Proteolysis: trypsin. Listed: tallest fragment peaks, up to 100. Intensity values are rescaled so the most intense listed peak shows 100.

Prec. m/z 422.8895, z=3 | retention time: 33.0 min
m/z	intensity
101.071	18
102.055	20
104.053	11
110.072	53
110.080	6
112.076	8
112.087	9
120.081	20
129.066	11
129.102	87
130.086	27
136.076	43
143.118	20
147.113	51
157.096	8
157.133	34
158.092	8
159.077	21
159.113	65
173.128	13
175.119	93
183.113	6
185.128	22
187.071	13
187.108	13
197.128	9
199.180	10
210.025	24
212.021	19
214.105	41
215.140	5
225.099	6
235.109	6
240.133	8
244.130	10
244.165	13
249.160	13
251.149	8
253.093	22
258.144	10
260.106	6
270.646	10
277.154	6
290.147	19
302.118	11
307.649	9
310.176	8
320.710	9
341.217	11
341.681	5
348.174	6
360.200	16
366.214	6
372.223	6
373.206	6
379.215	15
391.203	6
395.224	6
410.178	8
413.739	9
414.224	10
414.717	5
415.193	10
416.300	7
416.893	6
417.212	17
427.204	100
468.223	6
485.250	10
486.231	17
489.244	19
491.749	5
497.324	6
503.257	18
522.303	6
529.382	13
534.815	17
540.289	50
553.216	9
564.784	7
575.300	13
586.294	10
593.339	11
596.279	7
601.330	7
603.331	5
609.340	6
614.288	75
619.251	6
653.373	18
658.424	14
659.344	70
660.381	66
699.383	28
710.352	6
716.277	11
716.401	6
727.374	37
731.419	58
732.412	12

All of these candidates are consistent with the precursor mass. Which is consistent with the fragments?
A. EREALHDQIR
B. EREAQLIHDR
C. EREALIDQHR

B fits best.

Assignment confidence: 99%
Peak labels: imm. Q = 101.071; a1 = 102.055; imm. H = 110.072; imm. R-NH3 = 112.087; y1-NH3 = 158.092; y1 = 175.119; y3^2 = 214.105; y4^2 = 270.646; y2 = 290.147; b5^2 = 307.649; y3-NH3 = 410.178; b3 = 415.193; prec-NH3^3 = 417.212; y3 = 427.204; b4-H2O = 468.223; int REAQ = 485.250; b4 = 486.231; y4 = 540.289; a5 = 586.294; b5-H2O = 596.279; b5 = 614.288; y5 = 653.373; a6 = 699.383; b6-NH3 = 710.352; b6 = 727.374